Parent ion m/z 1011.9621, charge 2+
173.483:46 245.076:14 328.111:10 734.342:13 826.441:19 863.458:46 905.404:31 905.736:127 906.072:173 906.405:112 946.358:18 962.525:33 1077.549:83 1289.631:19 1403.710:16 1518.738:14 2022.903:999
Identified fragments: 946.358 = y8, 863.458 = b7, 962.525 = b8 +V, 1077.549 = b9 +D, 1289.631 = b11 +PD, 245.076 = y2-H2O, 2022.903 = p
Shortlist: {"YLRLTTDVDPDLDQDED": "high, 90%"}
Modifications: none
Chemical formula: C85H131N21O36
Calculated monoisotopic mass: 2021.9066 Da
Matched intensity: 68%
Bonds covered: 4 of 16
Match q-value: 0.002
Protein match: Triple QxxK/R motif-containing protein (TRIQK, Q629K1)
Measured neutral mass: 2021.910 Da

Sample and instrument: Organism(s): Homo sapiens. No protease digestion was performed before the peptides were measured. Run on Orbitrap Fusion.